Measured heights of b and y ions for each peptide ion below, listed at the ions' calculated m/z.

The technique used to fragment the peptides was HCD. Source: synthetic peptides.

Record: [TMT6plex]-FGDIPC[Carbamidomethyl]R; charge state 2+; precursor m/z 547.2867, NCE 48
175.1190 260 y1
335.1496 30 y2
377.2386 50 b1
432.2024 180 y3
434.2601 60 b2
545.2864 390 y4
549.2870 999 b3
660.3134 10 y5
662.3711 80 b4
717.3348 30 y6

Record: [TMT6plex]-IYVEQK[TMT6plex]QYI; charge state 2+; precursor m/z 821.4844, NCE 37
132.1019 20 y1
295.1652 20 y2
343.2543 999 b1
506.3176 689 b2
605.3860 370 b3
610.3762 330 b6^2
674.4055 519 b7^2
734.4286 410 b4
755.9371 190 b8^2
780.4817 210 y4
862.4872 230 b5
908.5403 210 y5
1037.5829 240 y6
1136.6512 160 y7
1299.7146 330 y8

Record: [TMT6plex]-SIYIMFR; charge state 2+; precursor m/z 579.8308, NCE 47
175.1190 669 y1
317.2022 430 b1
322.1874 90 y2
365.1913 20 y5^2
430.2863 699 b2
453.2278 70 y3
566.3119 30 y4
593.3496 999 b3
706.4337 270 b4
729.3752 80 y5
837.4742 30 b5
842.4593 40 y6

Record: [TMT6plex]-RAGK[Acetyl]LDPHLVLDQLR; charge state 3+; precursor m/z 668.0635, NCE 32
175.1190 60 y1
386.2713 20 b1
399.2634 20 b5^2
416.2616 150 y3
456.7769 999 b6^2
497.2956 220 y8^2
505.3032 40 b7^2
514.3299 10 b3
531.2885 50 y4
545.8220 649 y9^2
573.8327 180 b8^2
630.3747 90 b9^2
644.3726 130 y5
679.9089 40 b10^2
736.4510 10 b11^2
743.4410 260 y6
793.9644 60 b12^2
856.5251 360 y7
857.9937 20 b13^2
912.5464 869 b6
914.5358 50 b14^2
993.5840 30 y8
1090.6367 250 y9

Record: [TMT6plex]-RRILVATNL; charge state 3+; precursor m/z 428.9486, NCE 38
132.1019 457 y1
246.1448 60 y2
271.6898 156 b2^2
328.2319 60 b3^2
384.7739 325 b4^2
434.3081 650 b5^2
469.8267 903 b6^2
520.3505 518 b7^2
542.3724 361 b2
577.3720 999 b8^2
938.6461 12 b6

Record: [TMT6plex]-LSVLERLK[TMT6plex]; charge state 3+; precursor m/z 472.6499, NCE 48
323.2341 160 y3^2
343.2543 390 b1
376.2757 689 y1
387.7554 20 y4^2
430.2863 999 b2
444.2974 20 y5^2
464.2949 60 b6^2
489.3598 370 y2
493.8316 10 y6^2
529.3547 509 b3
537.3477 60 y7^2
642.4388 160 b4
645.4609 20 y3
771.4814 80 b5
774.5035 10 y4
887.5876 20 y5
1073.6880 20 y7

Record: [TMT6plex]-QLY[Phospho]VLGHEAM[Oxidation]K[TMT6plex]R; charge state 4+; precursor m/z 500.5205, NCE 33
175.1190 60 y1
339.5218 230 y6^3
358.2288 170 b1
358.5290 350 y7^3
375.7283 90 y4^2
396.2237 140 y8^3
429.2465 30 y9^3
440.2496 200 y5^2
471.3128 659 b2
508.7791 290 y6^2
537.2898 999 y7^2
547.9510 20 y11^3
560.7913 30 b7^2
593.8318 450 y8^2
608.9876 30 b11^3
625.3126 40 b8^2
643.3660 130 y9^2
714.3425 450 b3
764.8809 30 y10^2
813.4109 430 b4
926.4950 90 b5
983.5165 50 b6

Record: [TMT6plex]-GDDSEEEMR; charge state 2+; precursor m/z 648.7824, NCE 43
175.1190 999 y1
306.1594 919 y2
402.2186 300 b2
435.2020 280 y3
517.2455 629 b3
564.2446 200 y4
604.2776 200 b4
733.3202 460 b5
780.3193 350 y6
862.3628 390 b6
895.3462 240 y7

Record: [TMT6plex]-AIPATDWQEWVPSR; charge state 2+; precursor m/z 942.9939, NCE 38
175.1190 70 y1
301.2073 999 b1
359.2037 190 y3
414.2914 529 b2
458.2722 50 y4
582.3813 30 b4
644.3515 100 y5
683.4290 20 b5
773.3940 20 y6
798.4559 100 b6
901.4526 20 y7
984.5352 20 b7
1087.5320 170 y8
1112.5938 10 b8
1202.5588 10 y9
1241.6364 30 b9
1303.6066 20 y10
1374.6437 20 y11
1427.7157 10 b10
1471.6964 170 y12
1584.7805 10 y13

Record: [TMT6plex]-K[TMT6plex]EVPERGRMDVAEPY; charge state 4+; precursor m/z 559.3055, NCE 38
182.0812 330 y1
279.1339 999 y2
294.2177 50 b1^2
358.7390 140 b2^2
399.9167 20 b6^3
408.2732 140 b3^2
456.7996 10 b4^2
470.9576 20 b8^3
514.6378 30 b9^3
521.3209 70 b5^2
552.9800 809 b10^3
586.0029 150 b11^3
587.4281 30 b1
597.2902 20 y10^2
599.3714 20 b6^2
609.6819 240 b12^3
652.6961 470 b13^3
716.4707 60 b2

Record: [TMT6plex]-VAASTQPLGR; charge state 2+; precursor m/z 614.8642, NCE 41
175.1190 807 y1
232.1404 179 y2
329.2386 807 b1
345.2245 38 y3
400.2757 589 b2
442.2773 589 y4
471.3128 512 b3
558.3448 563 b4
570.3358 115 y5
659.3926 487 b5
671.3835 128 y6
758.4155 243 y7
787.4511 819 b6
829.4526 320 y8
884.5039 26 b7
900.4897 999 y9
997.5880 38 b8

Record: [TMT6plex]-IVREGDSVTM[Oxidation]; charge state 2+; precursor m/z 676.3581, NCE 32
166.0532 200 y1
267.1009 320 y2
343.2543 100 b1
392.7476 20 b5^2
442.3227 70 b2
450.2610 999 b6^2
493.7770 220 b7^2
543.3113 220 b8^2
593.8351 450 b9^2
899.5148 130 b6
986.5468 130 b7
1009.4619 80 y9
1085.6152 180 b8
1186.6630 60 b9

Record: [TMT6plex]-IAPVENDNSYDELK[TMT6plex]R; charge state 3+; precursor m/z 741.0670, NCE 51
175.1190 529 y1
323.2341 20 y3^2
343.2543 849 b1
387.7554 60 y4^2
414.2914 999 b2
445.2689 20 y5^2
511.3441 110 b3
532.3768 20 y2
610.4125 160 b4
645.4609 40 y3
739.4551 70 b5
774.5035 60 y4
889.5305 10 y5
968.5250 10 b7

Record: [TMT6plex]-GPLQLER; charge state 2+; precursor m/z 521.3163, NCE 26
175.1190 959 y1
287.1917 170 b1
304.1616 30 y2
417.2456 30 y3
497.3285 160 b3
625.3871 450 b4
738.4711 300 b5
755.4410 160 y6
867.5137 999 b6